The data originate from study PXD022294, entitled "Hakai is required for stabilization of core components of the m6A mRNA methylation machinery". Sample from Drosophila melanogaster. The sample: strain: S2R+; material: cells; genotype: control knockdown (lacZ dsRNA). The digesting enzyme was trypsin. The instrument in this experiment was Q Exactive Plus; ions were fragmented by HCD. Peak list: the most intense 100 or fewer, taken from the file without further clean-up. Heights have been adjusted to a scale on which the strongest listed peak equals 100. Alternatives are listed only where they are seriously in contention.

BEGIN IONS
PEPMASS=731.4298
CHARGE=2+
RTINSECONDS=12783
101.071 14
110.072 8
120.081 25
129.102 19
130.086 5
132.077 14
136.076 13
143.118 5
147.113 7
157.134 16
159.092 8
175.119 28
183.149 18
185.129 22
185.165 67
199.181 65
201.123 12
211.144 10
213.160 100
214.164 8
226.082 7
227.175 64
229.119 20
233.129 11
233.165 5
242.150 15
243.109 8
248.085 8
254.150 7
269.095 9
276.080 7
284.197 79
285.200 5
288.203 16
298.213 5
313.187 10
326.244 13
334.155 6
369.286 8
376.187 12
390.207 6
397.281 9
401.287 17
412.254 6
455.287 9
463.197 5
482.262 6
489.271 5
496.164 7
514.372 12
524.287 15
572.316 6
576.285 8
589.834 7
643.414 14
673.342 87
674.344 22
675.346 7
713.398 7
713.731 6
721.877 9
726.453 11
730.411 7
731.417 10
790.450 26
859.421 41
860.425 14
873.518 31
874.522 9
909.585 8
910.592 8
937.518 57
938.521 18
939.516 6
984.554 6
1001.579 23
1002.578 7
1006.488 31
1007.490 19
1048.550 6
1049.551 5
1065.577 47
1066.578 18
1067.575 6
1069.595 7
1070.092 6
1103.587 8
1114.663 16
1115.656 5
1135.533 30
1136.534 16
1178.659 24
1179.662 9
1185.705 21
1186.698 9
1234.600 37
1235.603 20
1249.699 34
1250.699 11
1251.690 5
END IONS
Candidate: VLALQFM(+15.99)ELLLR (very strong)
Chemical formula: C68H116N16O17S
Intensity explained: 48%
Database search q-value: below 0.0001
From protein: Proteasome-associated protein ECM29 homolog (CG8858, Q9V677)
Precursor neutral mass: 1460.845 Da
Fragment matches:
imm Q	101.071
imm F	120.081
y1	175.119
a2	185.165
b2	213.160
b2 iso1	214.164
b3	284.197
b3 iso1	285.200
y2	288.203
int LAL	298.213
int ALQ	313.187
a4	369.286
b4	397.281
y3	401.287
y4	514.372
y8-H2O++	524.287
y9++	589.834
y5	643.414
y6-CH4SO	726.453
y6	790.450
y7-CH4SO	873.518
y7-CH4SO iso1	874.522
y7	937.518
y7 iso1	938.521
y7 iso2	939.516
y8-CH4SO	1001.579
y8-CH4SO iso1	1002.578
y8-NH3	1048.550
y8-NH3 iso1	1049.551
y8	1065.577
y8 iso1	1066.578
y8 iso2	1067.575
y9-CH4SO	1114.663
y9-CH4SO iso1	1115.656
y9	1178.659
y9 iso1	1179.662
y10-CH4SO	1185.705
y10	1249.699
y10 iso1	1250.699